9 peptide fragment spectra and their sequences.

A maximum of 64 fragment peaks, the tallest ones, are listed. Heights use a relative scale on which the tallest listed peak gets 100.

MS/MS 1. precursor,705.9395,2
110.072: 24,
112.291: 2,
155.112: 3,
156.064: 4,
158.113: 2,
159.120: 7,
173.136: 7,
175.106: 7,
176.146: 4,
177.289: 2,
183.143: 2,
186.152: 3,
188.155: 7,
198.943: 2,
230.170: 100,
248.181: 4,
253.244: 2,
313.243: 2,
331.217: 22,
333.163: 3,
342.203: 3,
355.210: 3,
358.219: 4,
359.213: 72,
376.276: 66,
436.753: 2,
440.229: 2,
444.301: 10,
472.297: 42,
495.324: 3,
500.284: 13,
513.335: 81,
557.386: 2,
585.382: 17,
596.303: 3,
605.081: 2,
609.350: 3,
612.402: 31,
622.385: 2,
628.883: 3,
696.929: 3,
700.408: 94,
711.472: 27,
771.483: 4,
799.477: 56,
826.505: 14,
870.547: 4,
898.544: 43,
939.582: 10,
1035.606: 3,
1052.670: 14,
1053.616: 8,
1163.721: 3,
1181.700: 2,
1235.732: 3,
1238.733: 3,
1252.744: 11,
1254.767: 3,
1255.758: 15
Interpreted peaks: tag ion = 230.170, b(4) = 700.408, y(2) = 513.335, b(1) = 359.213, y(1) = 376.276, b(5) = 799.477, b(6) = 898.544, b(2) = 472.297, y(3) = 612.402, y(4) = 711.472, immonium H = 110.072, a(1) = 331.217, b(3) = 585.382, y(5) = 826.505, y(7) = 1052.670, a(2) = 444.301, y(6) = 939.582, a(6) = 870.547, a(5) = 771.483, precursor-H2O^2 = 696.929, b(7) = 1035.606, int LLD = 342.203, y(2)-H2O = 495.324, a(3) = 557.386
Peptide candidates:
* (+229.16)-ELLDVVHK(+229.16) - 0.99

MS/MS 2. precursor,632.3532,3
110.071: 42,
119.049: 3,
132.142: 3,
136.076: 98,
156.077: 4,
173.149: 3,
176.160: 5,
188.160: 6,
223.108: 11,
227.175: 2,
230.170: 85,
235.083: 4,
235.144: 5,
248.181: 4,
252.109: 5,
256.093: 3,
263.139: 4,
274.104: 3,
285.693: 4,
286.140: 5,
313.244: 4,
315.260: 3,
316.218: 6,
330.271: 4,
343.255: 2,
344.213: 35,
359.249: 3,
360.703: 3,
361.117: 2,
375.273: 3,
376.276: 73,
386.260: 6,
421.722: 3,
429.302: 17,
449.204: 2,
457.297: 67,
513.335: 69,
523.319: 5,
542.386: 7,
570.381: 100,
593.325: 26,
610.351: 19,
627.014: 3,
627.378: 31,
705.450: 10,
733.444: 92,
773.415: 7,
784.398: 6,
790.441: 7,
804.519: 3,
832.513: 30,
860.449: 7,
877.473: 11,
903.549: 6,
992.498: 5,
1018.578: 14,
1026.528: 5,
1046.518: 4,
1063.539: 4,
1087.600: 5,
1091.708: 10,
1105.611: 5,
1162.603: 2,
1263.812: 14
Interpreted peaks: b(3) = 570.381, immonium Y = 136.076, b(4) = 733.444, tag ion = 230.170, y(1) = 376.276, y(2) = 513.335, b(2) = 457.297, immonium H = 110.071, b(1) = 344.213, y(3) = 627.378, b(5) = 832.513, y(3)-NH3 = 610.351, a(2) = 429.302, b(7) = 1018.578, y(5) = 877.473, a(4) = 705.450, y(5)-NH3 = 860.449, y(4) = 790.441, y(4)-NH3 = 773.415, a(3) = 542.386, a(1) = 316.218, b(6) = 903.549, b(8) = 1105.611, int NH = 252.109, b(8)-H2O = 1087.600, y(6) = 992.498, int YV-CO = 235.144, int VAD = 286.140, y(7) = 1063.539, int YV = 263.139, y(7)-NH3 = 1046.518, a(5) = 804.519, int ADS-H2O = 256.093, y(1)-NH3 = 359.249, int ADS = 274.104, int YVAD = 449.204, int LL = 227.175, y(8) = 1162.603
Peptide candidates:
* (+229.16)-NLLYVADSYNHK(+229.16) - 0.99

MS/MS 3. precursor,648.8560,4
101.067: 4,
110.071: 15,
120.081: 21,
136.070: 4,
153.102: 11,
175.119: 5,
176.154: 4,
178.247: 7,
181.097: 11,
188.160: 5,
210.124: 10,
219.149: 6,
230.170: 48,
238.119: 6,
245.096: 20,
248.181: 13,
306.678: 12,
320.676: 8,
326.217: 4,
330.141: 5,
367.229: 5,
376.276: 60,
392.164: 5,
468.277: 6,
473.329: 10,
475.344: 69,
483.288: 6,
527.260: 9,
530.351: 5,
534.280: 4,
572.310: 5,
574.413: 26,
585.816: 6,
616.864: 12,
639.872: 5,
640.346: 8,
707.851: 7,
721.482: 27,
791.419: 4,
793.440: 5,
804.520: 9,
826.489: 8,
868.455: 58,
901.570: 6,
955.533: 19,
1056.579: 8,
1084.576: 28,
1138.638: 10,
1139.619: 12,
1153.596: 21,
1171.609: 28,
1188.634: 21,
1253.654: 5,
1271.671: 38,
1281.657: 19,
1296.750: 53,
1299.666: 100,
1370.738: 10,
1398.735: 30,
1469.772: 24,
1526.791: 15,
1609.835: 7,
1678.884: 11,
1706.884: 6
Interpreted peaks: b(9) = 1299.666, y(2) = 475.344, y(1) = 376.276, tag ion = 230.170, a(9) = 1271.671, b(10) = 1398.735, b(7) = 1084.576, b(8) = 1171.609, y(4) = 721.482, y(3) = 574.413, b(11) = 1469.772, immonium F = 120.081, b(8)-H2O = 1153.596, int PM(+15.99) = 245.096, b(9)-H2O = 1281.657, b(6) = 955.533, b(12) = 1526.791, immonium H = 110.071, a(10) = 1370.738, y(5)-CH4SO = 804.520, b(5) = 826.489, a(7) = 1056.579, b(13)-H2O = 1609.835, y(6)-CH4SO = 901.570, b(14)-H2O = 1706.884, y(6)^2 = 483.288, int PM(+15.99)F = 392.164, b(7)-NH3^2 = 534.280
Peptide candidates:
* (+229.16)-RGHVFEESQVAGTPM(+15.99)FVVK(+229.16) - 0.99

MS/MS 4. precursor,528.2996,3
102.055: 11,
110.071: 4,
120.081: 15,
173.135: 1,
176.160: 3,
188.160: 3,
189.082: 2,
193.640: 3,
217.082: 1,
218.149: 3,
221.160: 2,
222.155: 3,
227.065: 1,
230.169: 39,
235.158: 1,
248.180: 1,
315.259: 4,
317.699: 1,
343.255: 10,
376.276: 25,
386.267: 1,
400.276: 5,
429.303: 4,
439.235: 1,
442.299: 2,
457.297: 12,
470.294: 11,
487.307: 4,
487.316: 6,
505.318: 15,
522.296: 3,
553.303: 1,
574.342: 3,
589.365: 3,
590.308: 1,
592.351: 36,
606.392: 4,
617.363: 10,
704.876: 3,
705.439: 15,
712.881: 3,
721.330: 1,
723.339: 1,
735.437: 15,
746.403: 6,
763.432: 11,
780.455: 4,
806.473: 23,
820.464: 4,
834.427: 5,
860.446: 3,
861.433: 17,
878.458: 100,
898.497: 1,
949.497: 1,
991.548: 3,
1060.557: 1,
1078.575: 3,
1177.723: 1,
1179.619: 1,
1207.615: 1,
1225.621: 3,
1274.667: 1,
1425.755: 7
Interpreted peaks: b(5) = 878.458, tag ion = 230.169, y(3) = 592.351, y(1) = 376.276, b(5)-NH3 = 861.433, y(2) = 505.318, immonium F = 120.081, a(4) = 735.437, y(4) = 705.439, b(4) = 763.432, immonium E = 102.055, b(2)-NH3 = 470.294, b(3)-NH3 = 617.363, b(4)-NH3 = 746.403, b(2) = 487.316, y(2)-H2O = 487.307, a(3) = 606.392, y(5) = 820.464, b(6) = 991.548, precursor-H2O^3 = 522.296, b(5)-H2O = 860.446, y(3)-H2O = 574.342, b(1)^2 = 193.640, b(7) = 1078.575, y(8)-H2O = 1179.619, b(1) = 386.267, b(8) = 1207.615, b(7)-H2O = 1060.557, b(2)-H2O^2 = 235.158, int SE = 217.082, b(3)^2 = 317.699, y(8)-H2O^2 = 590.308, y(6) = 949.497
Peptide candidates:
* (+229.16)-RTFEDISEK(+229.16) - 0.99

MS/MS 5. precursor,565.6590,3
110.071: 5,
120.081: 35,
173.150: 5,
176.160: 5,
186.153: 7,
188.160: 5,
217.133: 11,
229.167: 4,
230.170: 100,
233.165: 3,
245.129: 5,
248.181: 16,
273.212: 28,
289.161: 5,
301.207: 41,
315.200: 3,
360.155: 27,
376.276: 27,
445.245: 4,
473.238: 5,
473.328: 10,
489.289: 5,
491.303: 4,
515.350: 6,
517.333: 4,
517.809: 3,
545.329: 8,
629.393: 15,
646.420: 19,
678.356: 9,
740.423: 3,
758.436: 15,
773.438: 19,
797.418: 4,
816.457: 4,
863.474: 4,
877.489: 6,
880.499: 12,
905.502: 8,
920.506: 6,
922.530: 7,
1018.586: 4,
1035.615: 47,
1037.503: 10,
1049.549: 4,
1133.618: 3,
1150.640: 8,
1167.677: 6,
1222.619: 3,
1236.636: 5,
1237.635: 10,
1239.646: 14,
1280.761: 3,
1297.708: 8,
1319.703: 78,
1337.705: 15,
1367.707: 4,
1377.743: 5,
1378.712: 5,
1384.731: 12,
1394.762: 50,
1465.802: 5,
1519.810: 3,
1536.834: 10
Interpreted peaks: tag ion = 230.170, b(9) = 1319.703, y(9) = 1394.762, y(6) = 1035.615, b(1) = 301.207, immonium F = 120.081, a(1) = 273.212, int PFD = 360.155, y(1) = 376.276, b(5) = 773.438, y(3) = 646.420, y(3)-NH3 = 629.393, y(4)-NH3 = 758.436, int PF-CO = 217.133, y(7) = 1150.640, b(3) = 545.329, y(8) = 1297.708, y(5)-NH3 = 905.502, y(5) = 922.530, b(6) = 920.506, y(2)-NH3 = 515.350, y(9)-NH3 = 1377.743, int PF = 245.129, int PFDL = 473.238, b(7) = 1049.549, y(6)-NH3 = 1018.586, a(3) = 517.333, y(7)-NH3 = 1133.618, y(3)-NH3^2 = 315.200
Peptide candidates:
* (+229.16)-APFDLFENRK(+229.16) - 0.99

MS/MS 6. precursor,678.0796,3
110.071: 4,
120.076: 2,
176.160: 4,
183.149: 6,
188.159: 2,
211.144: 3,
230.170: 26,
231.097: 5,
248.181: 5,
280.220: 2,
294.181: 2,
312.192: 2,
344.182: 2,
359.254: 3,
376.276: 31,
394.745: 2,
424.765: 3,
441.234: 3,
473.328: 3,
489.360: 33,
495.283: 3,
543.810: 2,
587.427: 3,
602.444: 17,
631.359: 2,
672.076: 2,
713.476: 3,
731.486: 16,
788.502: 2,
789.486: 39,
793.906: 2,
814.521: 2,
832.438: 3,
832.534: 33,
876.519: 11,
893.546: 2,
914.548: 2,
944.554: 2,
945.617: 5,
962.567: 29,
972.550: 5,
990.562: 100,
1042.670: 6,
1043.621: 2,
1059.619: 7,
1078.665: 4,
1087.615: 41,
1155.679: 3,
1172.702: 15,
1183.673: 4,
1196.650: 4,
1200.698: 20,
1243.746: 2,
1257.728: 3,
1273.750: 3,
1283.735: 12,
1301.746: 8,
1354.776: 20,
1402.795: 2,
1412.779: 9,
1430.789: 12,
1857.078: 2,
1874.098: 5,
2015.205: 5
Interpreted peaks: b(5) = 990.562, b(6) = 1087.615, b(3) = 789.486, y(5) = 832.534, y(2) = 489.360, y(1) = 376.276, a(5) = 962.567, tag ion = 230.170, b(7) = 1200.698, y(3) = 602.444, y(4) = 731.486, a(7) = 1172.702, b(9) = 1430.789, b(8)-H2O = 1283.735, b(4) = 876.519, b(9)-H2O = 1412.779, b(8) = 1301.746, a(6) = 1059.619, y(7) = 1042.670, int PL-CO = 183.149, b(5)-H2O = 972.550, y(6) = 945.617, int TE = 231.097, b(7)-NH3 = 1183.673, b(1) = 587.427, y(4)-H2O = 713.476, int PL = 211.144, a(8) = 1273.750, int PLTE = 441.234, precursor-H2O^3 = 672.076, a(9) = 1402.795, y(5)-H2O = 814.521, int PLT-H2O = 294.181, int PLT = 312.192, int LTE = 344.182, y(9) = 1243.746
Peptide candidates:
* (+229.16)-K(+229.16)SDSNPLTEILK(+229.16) - 0.99

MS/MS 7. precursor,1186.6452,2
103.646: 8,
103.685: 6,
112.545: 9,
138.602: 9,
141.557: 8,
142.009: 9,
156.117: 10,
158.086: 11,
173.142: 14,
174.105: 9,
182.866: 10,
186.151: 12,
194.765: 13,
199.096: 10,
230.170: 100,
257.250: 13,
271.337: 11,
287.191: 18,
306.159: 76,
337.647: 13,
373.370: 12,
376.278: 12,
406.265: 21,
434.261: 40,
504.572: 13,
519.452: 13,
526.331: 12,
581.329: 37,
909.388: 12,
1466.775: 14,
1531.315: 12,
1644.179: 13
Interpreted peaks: tag ion = 230.170, y(2) = 306.159, b(2) = 434.261, b(3) = 581.329, a(2) = 406.265, b(1) = 287.191
Peptide candidates:
* (+229.16)-GFFIK(+229.16)PTVFGGVQDDMR - 0.90

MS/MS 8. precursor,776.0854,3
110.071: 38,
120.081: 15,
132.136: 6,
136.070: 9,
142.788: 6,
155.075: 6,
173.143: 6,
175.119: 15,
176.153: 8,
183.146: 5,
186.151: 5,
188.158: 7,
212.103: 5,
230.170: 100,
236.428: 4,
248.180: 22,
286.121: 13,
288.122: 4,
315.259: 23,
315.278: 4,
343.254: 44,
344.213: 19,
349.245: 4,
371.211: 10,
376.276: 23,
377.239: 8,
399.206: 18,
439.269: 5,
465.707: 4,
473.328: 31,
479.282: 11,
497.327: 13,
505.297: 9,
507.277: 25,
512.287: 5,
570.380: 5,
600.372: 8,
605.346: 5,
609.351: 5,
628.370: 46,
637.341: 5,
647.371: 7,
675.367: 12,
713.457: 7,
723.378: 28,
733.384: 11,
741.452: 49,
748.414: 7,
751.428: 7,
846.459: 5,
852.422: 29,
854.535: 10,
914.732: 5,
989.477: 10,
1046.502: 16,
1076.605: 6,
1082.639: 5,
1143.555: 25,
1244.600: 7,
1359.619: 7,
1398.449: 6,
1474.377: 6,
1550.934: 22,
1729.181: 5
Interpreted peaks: tag ion = 230.170, b(5) = 741.452, b(4) = 628.370, b(1) = 343.254, immonium H = 110.071, y(7) = 852.422, y(6) = 723.378, y(10) = 1143.555, a(1) = 315.259, int PGML = 399.206, y(9) = 1046.502, immonium F = 120.081, y(1) = 175.119, int PGM = 286.121, b(3) = 497.327, y(8) = 989.477, b(6) = 854.535, a(4) = 600.372, y(12) = 1359.619, a(5) = 713.457, y(11) = 1244.600, b(8) = 1082.639, int PGMLI = 512.287
Peptide candidates:
* (+229.16)-IPGMLIIDTPGHESFSNLR - 0.99

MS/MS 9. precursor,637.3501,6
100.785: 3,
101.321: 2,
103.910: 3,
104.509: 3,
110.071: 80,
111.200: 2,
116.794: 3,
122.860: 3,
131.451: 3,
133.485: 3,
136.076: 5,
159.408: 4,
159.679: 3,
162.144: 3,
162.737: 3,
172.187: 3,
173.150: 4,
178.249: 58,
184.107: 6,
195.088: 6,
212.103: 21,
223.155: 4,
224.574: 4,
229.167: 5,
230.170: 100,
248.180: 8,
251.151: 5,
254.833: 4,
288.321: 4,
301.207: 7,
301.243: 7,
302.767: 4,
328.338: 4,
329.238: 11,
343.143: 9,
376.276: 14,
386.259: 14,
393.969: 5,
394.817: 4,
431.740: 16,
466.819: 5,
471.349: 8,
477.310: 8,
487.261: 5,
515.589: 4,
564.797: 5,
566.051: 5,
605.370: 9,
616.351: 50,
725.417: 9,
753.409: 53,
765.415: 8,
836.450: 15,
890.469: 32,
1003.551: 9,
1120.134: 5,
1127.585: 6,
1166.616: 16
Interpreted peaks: tag ion = 230.170, immonium H = 110.071, b(5) = 753.409, b(4) = 616.351, b(6) = 890.469, int PN = 212.103, b(8) = 1166.616, y(5) = 836.450, y(1) = 376.276, a(5) = 725.417, b(7) = 1003.551, int PNM = 343.143, int LK(+229.16) = 471.349, y(4) = 765.415, b(1) = 301.207, y(8) = 1127.585, int PN-CO = 184.107, int GH = 195.088, immonium Y = 136.076, y(6)^2 = 487.261, int HI = 251.151, int HI-CO = 223.155
Peptide candidates:
* (+229.16)-ALSDHHIYLEGTLLK(+229.16)PNMVTPGHAC(+57.02)TQK(+229.16) - 0.90

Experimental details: The sample originates from Homo sapiens. Digested with trypsin. MS used: Q Exactive.